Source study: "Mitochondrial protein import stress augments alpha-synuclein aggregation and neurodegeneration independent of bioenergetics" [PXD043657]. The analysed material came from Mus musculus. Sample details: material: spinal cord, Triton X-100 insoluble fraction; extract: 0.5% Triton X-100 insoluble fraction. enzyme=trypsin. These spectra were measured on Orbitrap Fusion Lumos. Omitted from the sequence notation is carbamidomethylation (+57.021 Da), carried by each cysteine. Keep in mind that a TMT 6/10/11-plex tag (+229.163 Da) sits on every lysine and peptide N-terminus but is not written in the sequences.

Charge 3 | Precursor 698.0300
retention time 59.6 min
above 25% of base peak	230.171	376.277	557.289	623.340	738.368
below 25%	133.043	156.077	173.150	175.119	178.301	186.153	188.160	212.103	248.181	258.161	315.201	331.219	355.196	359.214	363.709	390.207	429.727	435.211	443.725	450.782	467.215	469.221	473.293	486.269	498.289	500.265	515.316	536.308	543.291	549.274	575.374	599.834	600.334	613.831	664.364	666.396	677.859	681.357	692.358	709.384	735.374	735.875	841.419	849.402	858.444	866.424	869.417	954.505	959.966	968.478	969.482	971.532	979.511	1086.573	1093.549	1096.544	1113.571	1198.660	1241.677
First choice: ERPNCLNLQDSCK
Conf.: 0.99
Modifications: only the fixed ones; Theoretical neutral mass: 2091.0607 Da; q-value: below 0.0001; Protein: GDNF family receptor alpha-1 (Gfra1, P97785); Residues: 239-251; Taxon: Mus musculus; Measured neutral mass: 2091.068 Da; Order not fixed by the main ion series: P3-N4
Identified fragments: 133.043: immonium C(cam) | 212.103: internal PN | 230.171: tag ion | 258.161: b2++ | 331.219: a1 | 355.196: b4-NH3++ | 359.214: b1 | 363.709: b4++ | 376.277: y1 | 435.211: b5-NH3++ | 443.725: b5++ | 498.289: b2-NH3 | 500.265: b6++ | 515.316: b2 | 536.308: y2 | 557.289: b7++ | 613.831: b8++ | 623.340: y3 | 677.859: b9++ | 692.358: p-NH3+++ | 709.384: b4-NH3 | 735.374: b10++ | 735.875: b10++ isotope | 738.368: y4 | 849.402: y5-NH3 | 866.424: y5 | 869.417: b5-NH3 | 979.511: y6 | 1093.549: y7 | 1096.544: b7-NH3 | 1113.571: b7